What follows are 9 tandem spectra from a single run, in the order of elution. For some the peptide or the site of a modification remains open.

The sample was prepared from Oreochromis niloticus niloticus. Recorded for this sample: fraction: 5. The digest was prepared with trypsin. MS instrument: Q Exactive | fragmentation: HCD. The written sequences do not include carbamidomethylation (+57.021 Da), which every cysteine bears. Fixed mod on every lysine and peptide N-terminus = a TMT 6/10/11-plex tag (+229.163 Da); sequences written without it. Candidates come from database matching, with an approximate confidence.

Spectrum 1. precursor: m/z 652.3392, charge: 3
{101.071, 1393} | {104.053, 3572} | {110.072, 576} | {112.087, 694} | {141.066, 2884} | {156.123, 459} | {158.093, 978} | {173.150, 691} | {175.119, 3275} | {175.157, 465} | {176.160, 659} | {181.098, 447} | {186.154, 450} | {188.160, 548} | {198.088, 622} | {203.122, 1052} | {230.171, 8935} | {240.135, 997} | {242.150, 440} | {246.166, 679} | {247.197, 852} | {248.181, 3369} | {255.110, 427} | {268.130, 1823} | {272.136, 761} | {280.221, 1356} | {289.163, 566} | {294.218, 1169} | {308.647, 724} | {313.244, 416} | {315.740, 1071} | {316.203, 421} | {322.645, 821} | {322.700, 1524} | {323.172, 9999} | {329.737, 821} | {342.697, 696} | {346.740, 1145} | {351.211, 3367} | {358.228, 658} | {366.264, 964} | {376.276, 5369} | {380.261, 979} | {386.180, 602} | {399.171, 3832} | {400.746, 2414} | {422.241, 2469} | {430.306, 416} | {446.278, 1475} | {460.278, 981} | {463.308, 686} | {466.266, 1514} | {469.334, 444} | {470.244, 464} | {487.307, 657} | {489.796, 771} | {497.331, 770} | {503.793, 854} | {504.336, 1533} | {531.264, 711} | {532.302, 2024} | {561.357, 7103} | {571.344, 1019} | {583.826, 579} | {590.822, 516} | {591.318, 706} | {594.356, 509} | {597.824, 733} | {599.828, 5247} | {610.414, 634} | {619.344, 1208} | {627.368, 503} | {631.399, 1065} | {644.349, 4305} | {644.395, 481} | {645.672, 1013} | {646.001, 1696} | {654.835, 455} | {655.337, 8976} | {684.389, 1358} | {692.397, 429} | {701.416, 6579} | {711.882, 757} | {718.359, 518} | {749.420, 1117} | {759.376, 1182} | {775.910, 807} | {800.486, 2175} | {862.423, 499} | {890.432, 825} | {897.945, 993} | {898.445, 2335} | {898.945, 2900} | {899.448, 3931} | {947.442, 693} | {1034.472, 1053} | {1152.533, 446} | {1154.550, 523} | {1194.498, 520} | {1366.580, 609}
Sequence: KATCSGMDIQNNR selected as M+2, good, 90%
Cleavages seen: 12 of 12; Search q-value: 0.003; Protein's organism: Oreochromis niloticus
Ion assignments: 655.337 is b8 2+ | 230.171 is whole tag | 644.349 is y5 | 104.053 is immonium M | 175.119 is y1 | 532.302 is b6 2+ | 646.001 is prec-NH3 3+ | 101.071 is immonium Q | 759.376 is y6 | 294.218 is b1 2+ | 1034.472 is y9 | 645.672 is prec-H2O 3+ | 460.278 is b4 2+ | 380.261 is b3 2+ | 158.093 is y1-NH3 | 503.793 is b5 2+ | 329.737 is b2 2+ | 775.910 is b10 2+ | 272.136 is y2-NH3 | 711.882 is b9 2+ | 597.824 is b7 2+ | 531.264 is y4 | 112.087 is immonium R-NH3 | 947.442 is y8 | 1366.580 is y12 | 386.180 is y3-NH3 | 289.163 is y2 | 1194.498 is y10

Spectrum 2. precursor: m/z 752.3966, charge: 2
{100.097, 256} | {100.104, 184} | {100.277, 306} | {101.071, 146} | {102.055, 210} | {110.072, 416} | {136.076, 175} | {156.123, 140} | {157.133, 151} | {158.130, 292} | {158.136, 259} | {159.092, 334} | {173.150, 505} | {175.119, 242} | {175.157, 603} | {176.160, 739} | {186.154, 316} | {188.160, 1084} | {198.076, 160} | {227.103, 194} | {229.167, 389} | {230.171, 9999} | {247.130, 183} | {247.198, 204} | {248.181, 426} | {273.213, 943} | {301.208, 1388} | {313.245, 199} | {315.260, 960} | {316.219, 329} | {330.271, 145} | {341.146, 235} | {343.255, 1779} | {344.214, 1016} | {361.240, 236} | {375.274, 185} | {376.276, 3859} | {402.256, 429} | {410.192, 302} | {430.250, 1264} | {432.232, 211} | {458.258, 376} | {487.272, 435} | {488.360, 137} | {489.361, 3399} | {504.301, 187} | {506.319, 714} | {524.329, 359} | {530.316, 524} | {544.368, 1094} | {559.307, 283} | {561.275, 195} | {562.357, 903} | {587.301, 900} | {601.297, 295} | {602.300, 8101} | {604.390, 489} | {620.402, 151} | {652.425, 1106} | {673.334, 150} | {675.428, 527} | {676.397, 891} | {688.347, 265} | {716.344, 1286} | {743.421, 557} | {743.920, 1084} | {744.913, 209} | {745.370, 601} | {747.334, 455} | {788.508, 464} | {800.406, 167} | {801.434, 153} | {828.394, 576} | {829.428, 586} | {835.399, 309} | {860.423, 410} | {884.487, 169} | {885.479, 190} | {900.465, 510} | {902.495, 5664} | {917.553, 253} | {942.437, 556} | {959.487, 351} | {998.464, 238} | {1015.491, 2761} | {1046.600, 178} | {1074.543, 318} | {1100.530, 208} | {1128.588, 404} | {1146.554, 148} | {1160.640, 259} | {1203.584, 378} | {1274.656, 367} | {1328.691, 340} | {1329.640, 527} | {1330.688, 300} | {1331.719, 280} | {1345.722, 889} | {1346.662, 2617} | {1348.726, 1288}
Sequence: AEGDPENWK, firm, 99%
Error: +1.0 ppm; Cleavages seen: 7 of 8; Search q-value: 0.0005
Ion assignments: 230.171 is whole tag | 602.300 is b4 | 902.495 is y5 | 376.276 is y1 | 301.208 is b1 | 430.250 is b2 | 273.213 is a1 | 562.357 is y2 | 676.397 is y3 | 828.394 is b6 | 942.437 is b7 | 487.272 is b3 | 402.256 is a2 | 1203.584 is y8 | 159.092 is immonium W | 1074.543 is y7 | 341.146 is int(PEN) | 102.055 is immonium E | 884.487 is y5-H2O | 800.406 is a6

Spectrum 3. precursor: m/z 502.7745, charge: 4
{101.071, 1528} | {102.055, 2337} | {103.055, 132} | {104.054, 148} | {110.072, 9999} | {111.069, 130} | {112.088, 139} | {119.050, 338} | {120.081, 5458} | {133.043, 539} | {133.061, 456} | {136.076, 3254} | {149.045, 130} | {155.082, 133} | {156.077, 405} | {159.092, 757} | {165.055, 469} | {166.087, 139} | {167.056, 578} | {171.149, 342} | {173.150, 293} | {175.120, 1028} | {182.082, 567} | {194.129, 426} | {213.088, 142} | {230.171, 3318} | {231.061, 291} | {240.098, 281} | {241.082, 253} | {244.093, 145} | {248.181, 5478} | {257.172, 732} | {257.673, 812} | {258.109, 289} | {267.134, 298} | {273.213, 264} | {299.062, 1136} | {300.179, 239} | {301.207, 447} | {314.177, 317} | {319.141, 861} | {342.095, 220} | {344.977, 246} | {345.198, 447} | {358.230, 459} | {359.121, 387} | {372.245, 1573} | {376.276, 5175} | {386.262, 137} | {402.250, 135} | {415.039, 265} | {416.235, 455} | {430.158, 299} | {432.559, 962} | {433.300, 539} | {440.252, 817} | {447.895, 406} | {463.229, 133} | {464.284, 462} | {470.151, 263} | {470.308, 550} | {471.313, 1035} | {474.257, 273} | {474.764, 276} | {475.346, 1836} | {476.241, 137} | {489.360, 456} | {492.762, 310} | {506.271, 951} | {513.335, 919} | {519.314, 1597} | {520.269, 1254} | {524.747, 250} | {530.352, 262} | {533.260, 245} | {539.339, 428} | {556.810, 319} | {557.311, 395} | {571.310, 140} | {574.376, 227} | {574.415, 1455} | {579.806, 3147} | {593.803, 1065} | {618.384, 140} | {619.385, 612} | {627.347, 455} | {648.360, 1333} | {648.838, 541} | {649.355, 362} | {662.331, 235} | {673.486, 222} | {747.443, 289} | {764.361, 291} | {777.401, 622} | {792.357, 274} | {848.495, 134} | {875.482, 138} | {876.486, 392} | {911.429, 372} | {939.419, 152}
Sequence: AAFEEQDDQAVVVK selected as M+1, tentative, 50%; or AAFEEQDDQ(deam)AVVVK, speculative, 20%; or AAFEEQ(deam)DDQAVVVK, speculative, 15%
A deamidated peptide is hard to tell from a heavier isotope of the unmodified one.
Protein's organism: Oreochromis niloticus
Ion assignments (top candidate): 120.081 is immonium F | 376.276 is y1 | 230.171 is whole tag | 102.055 is immonium E | 475.346 is y2 | 519.314 is b3 | 372.245 is b2 | 101.071 is immonium Q | 574.415 is y3 | 648.360 is b4 | 777.401 is b5 | 301.207 is b1 | 359.121 is int(QDD) | 430.158 is int(DDQA) | 273.213 is a1 | 673.486 is y4

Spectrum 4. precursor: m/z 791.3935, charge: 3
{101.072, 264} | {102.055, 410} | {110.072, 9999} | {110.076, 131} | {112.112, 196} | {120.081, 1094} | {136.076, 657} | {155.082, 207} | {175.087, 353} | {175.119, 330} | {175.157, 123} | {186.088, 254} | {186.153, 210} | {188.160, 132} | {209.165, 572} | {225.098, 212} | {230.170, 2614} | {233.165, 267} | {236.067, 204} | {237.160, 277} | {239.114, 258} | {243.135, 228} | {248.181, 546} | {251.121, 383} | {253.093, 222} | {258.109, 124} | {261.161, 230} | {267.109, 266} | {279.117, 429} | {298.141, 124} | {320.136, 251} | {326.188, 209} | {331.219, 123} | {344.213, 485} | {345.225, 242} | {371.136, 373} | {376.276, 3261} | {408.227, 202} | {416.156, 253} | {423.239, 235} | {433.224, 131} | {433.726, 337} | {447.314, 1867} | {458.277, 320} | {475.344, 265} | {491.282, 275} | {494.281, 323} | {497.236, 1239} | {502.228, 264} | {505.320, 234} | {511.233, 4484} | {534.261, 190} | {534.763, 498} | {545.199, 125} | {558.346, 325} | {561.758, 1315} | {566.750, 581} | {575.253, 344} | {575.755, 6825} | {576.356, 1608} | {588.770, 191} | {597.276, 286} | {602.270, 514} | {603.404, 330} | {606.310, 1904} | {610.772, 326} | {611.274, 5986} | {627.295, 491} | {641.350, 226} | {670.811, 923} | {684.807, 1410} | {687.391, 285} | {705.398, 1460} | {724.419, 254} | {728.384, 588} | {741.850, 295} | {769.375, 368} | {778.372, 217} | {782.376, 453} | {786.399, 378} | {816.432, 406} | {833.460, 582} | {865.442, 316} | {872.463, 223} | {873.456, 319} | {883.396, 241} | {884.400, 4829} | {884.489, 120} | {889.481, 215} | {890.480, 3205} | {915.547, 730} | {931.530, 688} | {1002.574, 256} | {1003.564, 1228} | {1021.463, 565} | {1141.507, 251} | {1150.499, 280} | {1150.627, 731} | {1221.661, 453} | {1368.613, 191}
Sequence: NFDYDHEAFLGQEEAK selected as M+1, firm, 99%
Cleavages seen: 15 of 15; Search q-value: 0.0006
Ion assignments: 110.072 is immonium H | 575.755 is b7 2+ | 611.274 is b8 2+ | 884.400 is b5 | 511.233 is b6 2+ | 376.276 is y1 | 890.480 is y6 | 230.170 is whole tag | 606.310 is b3 | 447.314 is y2 | 576.356 is y3 | 705.398 is y4 | 684.807 is b9 2+ | 1003.564 is y7 | 120.081 is immonium F | 1150.627 is y8 | 136.076 is immonium Y | 833.460 is y5 | 566.750 is b7-H2O 2+ | 1021.463 is b6 | 602.270 is b8-H2O 2+ | 344.213 is b1 | 1221.661 is y9 | 102.055 is immonium E | 816.432 is y5-NH3 | 769.375 is b4 | 558.346 is y3-H2O | 873.456 is y6-NH3 | 687.391 is y4-H2O | 1150.499 is b7 | 491.282 is b2 | 233.165 is int(FL-CO) | 267.109 is int(HE) | 101.072 is immonium Q | 502.228 is b6-H2O 2+ | 239.114 is int(HE-CO) | 186.088 is int(GQ) | 416.156 is int(YDH) | 261.161 is int(FL) | 872.463 is y6-H2O | 253.093 is int(DH) | 225.098 is int(DH-CO) | 408.227 is y5-H2O 2+ | 1368.613 is b9 | 545.199 is int(YDHE) | 258.109 is int(QE)

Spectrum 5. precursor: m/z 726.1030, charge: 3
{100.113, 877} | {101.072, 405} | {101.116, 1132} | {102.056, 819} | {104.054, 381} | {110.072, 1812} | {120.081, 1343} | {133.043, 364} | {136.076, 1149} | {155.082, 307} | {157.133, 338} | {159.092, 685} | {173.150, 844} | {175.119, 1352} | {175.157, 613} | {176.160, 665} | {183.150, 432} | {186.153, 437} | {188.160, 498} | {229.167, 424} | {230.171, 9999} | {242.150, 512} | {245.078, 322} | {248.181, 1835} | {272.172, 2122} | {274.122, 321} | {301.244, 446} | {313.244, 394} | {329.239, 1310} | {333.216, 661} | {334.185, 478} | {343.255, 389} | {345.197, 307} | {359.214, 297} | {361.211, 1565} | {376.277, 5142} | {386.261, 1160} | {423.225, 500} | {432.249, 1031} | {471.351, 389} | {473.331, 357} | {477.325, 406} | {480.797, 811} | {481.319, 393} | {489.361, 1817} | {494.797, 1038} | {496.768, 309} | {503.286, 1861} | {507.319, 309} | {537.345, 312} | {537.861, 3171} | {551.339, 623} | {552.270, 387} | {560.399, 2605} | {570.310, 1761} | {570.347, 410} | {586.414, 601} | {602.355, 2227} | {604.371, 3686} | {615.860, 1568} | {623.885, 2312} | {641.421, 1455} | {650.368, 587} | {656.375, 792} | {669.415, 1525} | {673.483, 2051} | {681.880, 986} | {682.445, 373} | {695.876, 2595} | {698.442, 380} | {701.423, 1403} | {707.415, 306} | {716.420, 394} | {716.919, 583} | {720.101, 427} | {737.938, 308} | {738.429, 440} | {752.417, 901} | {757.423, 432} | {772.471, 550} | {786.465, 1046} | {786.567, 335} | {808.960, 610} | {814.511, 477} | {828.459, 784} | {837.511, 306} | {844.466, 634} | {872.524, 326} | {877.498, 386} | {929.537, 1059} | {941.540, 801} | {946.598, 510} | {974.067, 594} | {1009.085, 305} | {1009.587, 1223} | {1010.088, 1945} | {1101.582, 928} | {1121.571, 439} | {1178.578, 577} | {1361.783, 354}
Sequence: MAAVVIDGDLKPMK selected as M+1, firm, 99%
Cleavages seen: 12 of 13; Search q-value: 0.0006; Protein's organism: Oreochromis niloticus
Ion assignments: 230.171 is whole tag | 376.277 is y1 | 604.371 is y3 | 537.861 is y5 2+ | 623.885 is y7 2+ | 602.355 is b4 | 503.286 is b3 | 361.211 is b1 | 701.423 is b5 | 929.537 is b7 | 786.465 is b11 2+ | 432.249 is b2 | 1101.582 is b9 | 333.216 is a1 | 242.150 is int(AAV) | 814.511 is b6 | 481.319 is y4 2+ | 104.054 is immonium M | 1361.783 is y8 | 872.524 is y12 2+ | 507.319 is y2 | 737.938 is y9 2+

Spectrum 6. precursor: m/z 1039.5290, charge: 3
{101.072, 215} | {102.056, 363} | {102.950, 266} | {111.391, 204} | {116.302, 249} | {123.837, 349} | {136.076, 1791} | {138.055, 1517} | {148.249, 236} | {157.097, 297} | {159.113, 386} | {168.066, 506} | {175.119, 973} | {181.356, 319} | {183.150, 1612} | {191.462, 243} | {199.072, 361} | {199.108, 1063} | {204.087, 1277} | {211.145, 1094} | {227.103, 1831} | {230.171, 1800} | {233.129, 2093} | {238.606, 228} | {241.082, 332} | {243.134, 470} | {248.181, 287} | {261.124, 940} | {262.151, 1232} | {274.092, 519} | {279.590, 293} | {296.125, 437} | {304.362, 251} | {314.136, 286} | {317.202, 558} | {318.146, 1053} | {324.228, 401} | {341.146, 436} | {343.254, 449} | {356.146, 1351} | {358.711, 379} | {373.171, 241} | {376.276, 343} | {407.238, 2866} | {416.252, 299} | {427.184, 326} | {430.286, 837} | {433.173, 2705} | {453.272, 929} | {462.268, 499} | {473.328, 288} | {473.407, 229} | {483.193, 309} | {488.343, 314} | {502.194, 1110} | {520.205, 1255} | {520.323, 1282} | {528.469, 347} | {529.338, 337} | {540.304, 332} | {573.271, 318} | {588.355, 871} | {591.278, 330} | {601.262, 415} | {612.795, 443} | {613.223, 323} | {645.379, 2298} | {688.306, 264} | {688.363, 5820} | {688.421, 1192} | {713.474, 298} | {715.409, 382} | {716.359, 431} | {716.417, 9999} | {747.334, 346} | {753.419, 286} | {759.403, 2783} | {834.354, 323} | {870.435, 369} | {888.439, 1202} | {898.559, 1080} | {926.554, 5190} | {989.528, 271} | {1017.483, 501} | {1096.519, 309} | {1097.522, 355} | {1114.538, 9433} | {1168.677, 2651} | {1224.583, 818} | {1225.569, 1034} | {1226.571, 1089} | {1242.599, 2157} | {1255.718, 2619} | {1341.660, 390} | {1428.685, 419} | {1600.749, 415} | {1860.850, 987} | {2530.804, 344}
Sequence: SLGTGAPIIESPYGDSVQPEEAPESISR selected as M+1, firm, 99%
Cleavages seen: 20 of 27; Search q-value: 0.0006; Protein's organism: Oreochromis niloticus
Ion assignments: 716.417 is b6 | 1114.538 is y10 | 688.363 is y6 | 926.554 is b8 | 759.403 is y7 | 433.173 is int(PYGD) | 1168.677 is b10 | 1255.718 is b11 | 645.379 is b5 | 1242.599 is y11 | 233.129 is int(PY-CO) | 227.103 is int(PE) | 230.171 is whole tag | 136.076 is immonium Y | 183.150 is int(PI-CO) | 356.146 is int(PEE) | 520.205 is int(PYGDS) | 262.151 is y2 | 888.439 is y8 | 688.421 is a6 | 211.145 is int(PI) | 1226.571 is y11-NH3 13C | 898.559 is a8 | 199.108 is int(PE-CO) | 318.146 is int(PYG) | 1225.569 is y11-NH3 | 1860.850 is y17 | 175.119 is y1 | 261.124 is int(PY) | 453.272 is int(PIIE) | 588.355 is b4 | 430.286 is b2 | 1224.583 is y11-H2O | 317.202 is b1 | 1017.483 is y9 | 462.268 is y4 | 243.134 is int(IE) | 612.795 is y11-H2O 2+ | 296.125 is int(ESP-H2O) | 1428.685 is y13 | 1600.749 is y15 | 324.228 is int(PII) | 1341.660 is y12 | 870.435 is y8-H2O | 102.056 is immonium E | 1097.522 is y10-NH3 | 540.304 is int(PIIES) | 427.184 is int(PEEA) | 1096.519 is y10-H2O | 314.136 is int(ESP) | 101.072 is immonium Q

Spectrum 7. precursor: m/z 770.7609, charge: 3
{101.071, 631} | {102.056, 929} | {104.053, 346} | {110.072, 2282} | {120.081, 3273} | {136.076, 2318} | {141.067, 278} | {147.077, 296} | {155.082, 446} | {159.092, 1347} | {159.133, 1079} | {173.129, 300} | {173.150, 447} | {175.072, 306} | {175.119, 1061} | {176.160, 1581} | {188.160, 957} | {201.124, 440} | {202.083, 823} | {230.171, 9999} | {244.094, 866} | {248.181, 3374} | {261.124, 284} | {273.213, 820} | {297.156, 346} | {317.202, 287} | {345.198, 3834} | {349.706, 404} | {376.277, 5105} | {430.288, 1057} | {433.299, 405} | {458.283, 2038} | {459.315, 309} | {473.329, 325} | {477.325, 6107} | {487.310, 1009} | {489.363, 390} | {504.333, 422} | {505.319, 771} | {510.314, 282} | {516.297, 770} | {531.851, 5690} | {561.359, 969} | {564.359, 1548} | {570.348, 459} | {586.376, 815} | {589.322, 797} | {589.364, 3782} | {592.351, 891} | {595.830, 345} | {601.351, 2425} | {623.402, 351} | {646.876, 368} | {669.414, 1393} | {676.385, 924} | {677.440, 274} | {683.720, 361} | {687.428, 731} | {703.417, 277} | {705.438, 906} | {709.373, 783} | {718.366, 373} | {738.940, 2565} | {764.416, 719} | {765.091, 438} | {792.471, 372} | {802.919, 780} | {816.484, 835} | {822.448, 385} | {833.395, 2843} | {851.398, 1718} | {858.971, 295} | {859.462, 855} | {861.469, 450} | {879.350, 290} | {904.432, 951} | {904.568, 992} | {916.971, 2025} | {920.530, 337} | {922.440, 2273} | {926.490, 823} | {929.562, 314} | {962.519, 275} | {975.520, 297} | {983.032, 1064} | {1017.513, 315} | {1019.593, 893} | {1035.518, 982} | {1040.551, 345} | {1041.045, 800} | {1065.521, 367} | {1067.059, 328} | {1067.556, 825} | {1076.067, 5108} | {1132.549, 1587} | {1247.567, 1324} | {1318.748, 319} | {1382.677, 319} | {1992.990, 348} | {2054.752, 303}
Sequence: DIMEDAIDDKLDTK selected as M+1, firm, 99%
Cleavages seen: 13 of 13; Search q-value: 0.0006; Protein's organism: Oreochromis niloticus
Ion assignments: 230.171 is whole tag | 477.325 is y2 | 531.851 is y5 2+ | 376.277 is y1 | 345.198 is b1 | 589.364 is y6 2+ | 833.395 is b5 | 738.940 is y9 2+ | 458.283 is b2 | 916.971 is b12 2+ | 1132.549 is b8 | 1247.567 is b9 | 983.032 is y13 2+ | 430.288 is a2 | 904.432 is b6 | 102.056 is immonium E | 705.438 is y4 | 592.351 is y3 | 859.462 is b11 2+ | 926.490 is y12 2+ | 586.376 is int(DKL) | 589.322 is b3 | 802.919 is b10 2+ | 687.428 is y4-H2O | 764.416 is prec-H2O 3+ | 718.366 is b4 | 646.876 is y7 2+ | 104.053 is immonium M | 1017.513 is b7 | 459.315 is y2-H2O | 317.202 is a1 | 703.417 is y8 2+

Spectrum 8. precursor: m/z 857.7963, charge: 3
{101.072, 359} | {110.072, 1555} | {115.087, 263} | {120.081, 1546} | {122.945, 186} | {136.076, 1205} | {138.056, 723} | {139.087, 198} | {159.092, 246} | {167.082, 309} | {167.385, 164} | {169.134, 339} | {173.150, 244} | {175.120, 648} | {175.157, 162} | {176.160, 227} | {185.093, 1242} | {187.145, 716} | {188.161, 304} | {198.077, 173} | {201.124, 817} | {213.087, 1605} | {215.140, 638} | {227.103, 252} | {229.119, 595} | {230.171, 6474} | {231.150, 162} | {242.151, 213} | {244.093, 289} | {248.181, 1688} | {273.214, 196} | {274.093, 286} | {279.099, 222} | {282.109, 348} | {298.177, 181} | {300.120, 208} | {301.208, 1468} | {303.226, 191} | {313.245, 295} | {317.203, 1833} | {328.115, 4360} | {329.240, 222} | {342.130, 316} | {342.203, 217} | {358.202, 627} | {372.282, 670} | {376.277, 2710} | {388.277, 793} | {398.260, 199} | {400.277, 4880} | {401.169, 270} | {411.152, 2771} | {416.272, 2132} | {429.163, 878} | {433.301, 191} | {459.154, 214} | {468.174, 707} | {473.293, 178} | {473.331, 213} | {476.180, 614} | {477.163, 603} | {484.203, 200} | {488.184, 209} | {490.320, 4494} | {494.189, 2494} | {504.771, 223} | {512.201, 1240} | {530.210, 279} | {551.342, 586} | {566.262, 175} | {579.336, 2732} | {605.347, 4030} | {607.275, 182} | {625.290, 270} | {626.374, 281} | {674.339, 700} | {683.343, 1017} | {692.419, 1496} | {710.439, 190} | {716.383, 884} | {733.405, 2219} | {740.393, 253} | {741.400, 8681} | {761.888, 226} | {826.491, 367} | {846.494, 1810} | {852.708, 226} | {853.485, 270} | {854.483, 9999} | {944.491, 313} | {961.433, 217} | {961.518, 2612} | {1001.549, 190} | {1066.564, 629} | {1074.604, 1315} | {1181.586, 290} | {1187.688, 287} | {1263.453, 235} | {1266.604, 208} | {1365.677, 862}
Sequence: AVPEDIPDDTTLLDLQN(deam)NK selected as M+1, good, 90%
Cleavages seen: 15 of 18
Ion assignments: 854.483 is b6 | 741.400 is b5 | 230.171 is whole tag | 400.277 is b2 | 490.320 is y2 | 328.115 is int(PDD) | 605.347 is y3 | 376.277 is y1 | 961.518 is y6 | 733.405 is y4 | 846.494 is y5 | 213.087 is int(PD) | 301.208 is b1 | 1074.604 is y7 | 185.093 is int(PD-CO) | 716.383 is y4-NH3 | 429.163 is int(PDDT) | 1365.677 is b11-H2O | 201.124 is int(DI-CO) | 187.145 is int(TL-CO) | 372.282 is a2 | 215.140 is int(TL) | 1066.564 is b8 | 229.119 is int(DI) | 826.491 is a6 | 101.072 is immonium Q | 342.130 is int(PED) | 944.491 is y6-NH3 | 1181.586 is b9 | 244.093 is int(QN(deam)) | 1187.688 is y8 | 626.374 is b4 | 530.210 is int(PDDTT) | 227.103 is int(PE) | 342.203 is int(LLD) | 242.151 is int(LQ) | 273.214 is a1 | 473.293 is y2-NH3

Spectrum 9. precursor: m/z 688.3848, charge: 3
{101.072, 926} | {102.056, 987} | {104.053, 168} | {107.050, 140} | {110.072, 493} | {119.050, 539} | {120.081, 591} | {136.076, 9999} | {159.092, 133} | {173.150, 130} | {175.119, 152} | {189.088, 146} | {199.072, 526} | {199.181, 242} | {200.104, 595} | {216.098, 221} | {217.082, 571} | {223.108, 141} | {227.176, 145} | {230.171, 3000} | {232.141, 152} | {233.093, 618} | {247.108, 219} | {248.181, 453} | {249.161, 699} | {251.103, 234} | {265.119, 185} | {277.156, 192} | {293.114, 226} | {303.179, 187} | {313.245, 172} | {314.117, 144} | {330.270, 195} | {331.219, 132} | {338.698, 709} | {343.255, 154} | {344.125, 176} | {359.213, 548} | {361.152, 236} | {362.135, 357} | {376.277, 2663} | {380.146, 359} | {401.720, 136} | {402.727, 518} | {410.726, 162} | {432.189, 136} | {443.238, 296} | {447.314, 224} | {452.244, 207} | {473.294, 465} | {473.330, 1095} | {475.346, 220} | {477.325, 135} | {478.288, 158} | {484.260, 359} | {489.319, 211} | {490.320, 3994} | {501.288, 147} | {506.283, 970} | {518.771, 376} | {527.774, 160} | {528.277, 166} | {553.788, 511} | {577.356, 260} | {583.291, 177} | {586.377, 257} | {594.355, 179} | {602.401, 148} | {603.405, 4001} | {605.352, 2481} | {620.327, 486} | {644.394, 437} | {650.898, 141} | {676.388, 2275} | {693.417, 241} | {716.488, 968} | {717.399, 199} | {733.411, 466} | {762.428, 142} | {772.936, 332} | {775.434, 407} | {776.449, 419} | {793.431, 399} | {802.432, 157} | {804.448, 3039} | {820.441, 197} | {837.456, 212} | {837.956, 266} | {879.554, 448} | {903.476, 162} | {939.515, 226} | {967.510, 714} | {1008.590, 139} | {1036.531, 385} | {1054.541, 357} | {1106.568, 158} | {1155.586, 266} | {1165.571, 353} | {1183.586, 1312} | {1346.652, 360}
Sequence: EFVAQYSEYILNK selected as M+1, firm, 99%
Cleavages seen: 12 of 12; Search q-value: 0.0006; Protein's organism: Oreochromis niloticus
Ion assignments: 136.076 is immonium Y | 603.405 is y3 | 490.320 is y2 | 804.448 is b5 | 230.171 is whole tag | 376.277 is y1 | 605.352 is b3 | 676.388 is b4 | 1183.586 is b8 | 102.056 is immonium E | 506.283 is b2 | 716.488 is y4 | 101.072 is immonium Q | 967.510 is b6 | 249.161 is int(YI-CO) | 233.093 is int(YS-H2O) | 200.104 is int(AQ) | 120.081 is immonium F | 217.082 is int(SE) | 359.213 is b1 | 199.072 is int(SE-H2O) | 473.294 is y2-NH3 | 879.554 is y5 | 776.449 is a5 | 1036.531 is b7-H2O | 1346.652 is b9 | 380.146 is int(YSE) | 362.135 is int(YSE-H2O) | 1054.541 is b7 | 1165.571 is b8-H2O | 1155.586 is a8 | 577.356 is a3 | 586.377 is y3-NH3 | 199.181 is int(IL-CO) | 251.103 is int(YS) | 293.114 is int(EY) | 939.515 is a6 | 277.156 is int(YI) | 265.119 is int(EY-CO) | 478.288 is a2 | 189.088 is int(SE-CO) | 227.176 is int(IL) | 223.108 is int(YS-CO) | 1008.590 is y6 | 331.219 is a1